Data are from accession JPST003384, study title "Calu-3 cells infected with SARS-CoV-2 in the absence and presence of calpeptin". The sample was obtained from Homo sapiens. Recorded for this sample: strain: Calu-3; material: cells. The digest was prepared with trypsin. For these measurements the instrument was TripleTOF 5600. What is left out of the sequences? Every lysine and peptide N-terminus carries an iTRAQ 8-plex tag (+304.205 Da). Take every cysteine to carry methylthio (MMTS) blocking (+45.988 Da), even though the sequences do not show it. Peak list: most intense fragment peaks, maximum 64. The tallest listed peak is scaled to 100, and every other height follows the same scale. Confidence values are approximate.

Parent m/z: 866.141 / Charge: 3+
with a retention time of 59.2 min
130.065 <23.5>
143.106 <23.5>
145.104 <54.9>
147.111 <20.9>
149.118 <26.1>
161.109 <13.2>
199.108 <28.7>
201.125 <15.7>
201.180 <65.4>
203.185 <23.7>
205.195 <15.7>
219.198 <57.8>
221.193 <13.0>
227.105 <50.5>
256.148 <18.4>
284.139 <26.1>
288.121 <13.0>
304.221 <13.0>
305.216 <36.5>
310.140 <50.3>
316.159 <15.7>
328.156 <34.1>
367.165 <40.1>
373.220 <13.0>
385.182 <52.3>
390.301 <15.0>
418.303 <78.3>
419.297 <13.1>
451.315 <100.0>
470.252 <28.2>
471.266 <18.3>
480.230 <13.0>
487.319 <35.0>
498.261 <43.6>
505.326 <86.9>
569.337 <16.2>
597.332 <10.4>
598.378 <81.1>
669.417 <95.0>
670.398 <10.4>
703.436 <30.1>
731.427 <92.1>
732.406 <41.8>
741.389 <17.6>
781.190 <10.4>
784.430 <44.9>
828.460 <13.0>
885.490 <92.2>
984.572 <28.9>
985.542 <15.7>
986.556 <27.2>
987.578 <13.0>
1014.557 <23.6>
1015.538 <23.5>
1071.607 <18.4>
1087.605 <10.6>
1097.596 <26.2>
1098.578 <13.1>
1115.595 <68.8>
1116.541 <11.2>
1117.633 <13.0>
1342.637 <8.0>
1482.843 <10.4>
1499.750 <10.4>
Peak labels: 451.32 y1 | 598.38 y2 | 669.42 y3 | 784.43 y4 | 885.49 y5 | 984.57 y6 | 418.30 b1 | 505.33 b2 | 731.43 b4 | 828.46 b5 | 1014.56 b6 | 1115.60 b7 | 1499.75 b11 | 569.34 y8-17^2 | 732.41 y11-18^2 | 487.32 b2-18 | 1097.60 b7-18 | 390.30 a1 | 986.56 a6 | 1087.61 a7 | 199.11 int. TP | 284.14 int. PW | 385.18 int. PWT
Leading candidate: LSPEPWTPETGLVTDAFK
Assignment confidence: 99%
Mods: only the fixed ones; Elemental formula: C106[13C]14H186N26[15N]2O35; Matched intensity: 53%; Bonds covered: 13 of 17